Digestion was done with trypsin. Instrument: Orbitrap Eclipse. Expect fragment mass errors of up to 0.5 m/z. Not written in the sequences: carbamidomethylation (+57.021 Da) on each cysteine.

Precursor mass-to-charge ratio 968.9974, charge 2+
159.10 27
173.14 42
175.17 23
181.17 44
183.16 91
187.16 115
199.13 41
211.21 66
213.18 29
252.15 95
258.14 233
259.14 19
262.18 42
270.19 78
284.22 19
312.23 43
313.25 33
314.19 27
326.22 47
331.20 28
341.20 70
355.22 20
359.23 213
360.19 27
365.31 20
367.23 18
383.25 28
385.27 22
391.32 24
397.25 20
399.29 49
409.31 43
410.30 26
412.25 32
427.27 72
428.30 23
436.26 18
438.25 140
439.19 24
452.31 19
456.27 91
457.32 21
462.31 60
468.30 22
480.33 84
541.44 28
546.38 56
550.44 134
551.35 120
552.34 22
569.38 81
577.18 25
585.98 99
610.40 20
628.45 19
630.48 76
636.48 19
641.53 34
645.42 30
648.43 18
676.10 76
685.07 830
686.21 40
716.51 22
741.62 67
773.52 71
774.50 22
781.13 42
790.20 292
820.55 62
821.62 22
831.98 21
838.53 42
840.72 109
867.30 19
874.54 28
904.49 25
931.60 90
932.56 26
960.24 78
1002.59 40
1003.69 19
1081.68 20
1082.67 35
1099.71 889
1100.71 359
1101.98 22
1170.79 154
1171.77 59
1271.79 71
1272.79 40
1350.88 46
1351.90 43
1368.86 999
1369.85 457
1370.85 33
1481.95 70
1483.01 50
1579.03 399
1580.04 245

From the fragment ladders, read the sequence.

Converting the precursor at m/z 968.9974 (2+) to neutral mass gives 1935.980 Da.

The y-ion series, read from the C-terminus, with a start of 19.018 (water plus a proton):
y1 175.17: +156.15 = R
y2 262.18: +87.01 = S
y3 399.29: +137.11 = H
y4 546.38: +147.09 = F
y5 645.42: +99.04 = V
y6 716.51: +71.09 = A
y7 773.52: +57.01 = G
y8 874.54: +101.02 = T
y9 931.60: +57.06 = G
y10 1002.59: +70.99 = A
y11 1099.71: +97.12 = P
y12 1170.79: +71.08 = A
y13 1271.79: +101.00 = T
y14 1368.86: +97.07 = P
y15 1481.95: +113.09 = L/I
y16 1579.03: +97.08 = P
MH+ minus the last y ion: 357.96 = a gap, not read here

Beginning at a proton (1.007), read the b ions from the N-terminus:
b? 187.16: +186.15 = a gap, perhaps W, or A + D, or E + G, or S + V
b? 258.14: +70.98 = A
b? 359.23: +101.09 = T
b? 456.27: +97.04 = P
b? 569.38: +113.11 = L/I
b? 838.53: +269.15 = a gap, perhaps L/I + R

Combined: [186.15 Da]ATPLPTAPAGTGAVFHSR. These steps give only the mass of each gap. I and L are not distinguished.

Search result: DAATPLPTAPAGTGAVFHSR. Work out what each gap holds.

186.15 Da is DA, whose residues add up to 186.064.
Peptide mass: 1935.980 Da (calculated).

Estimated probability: 99%
Assigned peaks:
mz,ion
175.17,y1
262.18,y2
399.29,y3
546.38,y4
645.42,y5
716.51,y6
773.52,y7
874.54,y8
931.60,y9
1002.59,y10
1099.71,y11
550.44,y11^2
1170.79,y12
585.98,y12^2
1271.79,y13
1368.86,y14
685.07,y14^2
1481.95,y15
741.62,y15^2
1579.03,y16
790.20,y16^2
840.72,y17^2
187.16,b2
258.14,b3
359.23,b4
456.27,b5
569.38,b6
838.53,b9
628.45,y5-NH3
1081.68,y11-H2O
1082.67,y11-NH3
1350.88,y14-H2O
341.20,b4-H2O
438.25,b5-H2O
648.43,b7-H2O
820.55,b9-H2O
159.10,a2
331.20,a4
541.44,a6
960.24,precursor-H2O^2
360.19,b4 isotope
439.19,b5-H2O isotope
457.32,b5 isotope
774.50,y7 isotope
821.62,b9-H2O isotope
932.56,y9 isotope
1003.69,y10 isotope
1100.71,y11 isotope
1171.77,y12 isotope
1272.79,y13 isotope
1351.90,y14-H2O isotope
1369.85,y14 isotope
1483.01,y15 isotope
1580.04,y16 isotope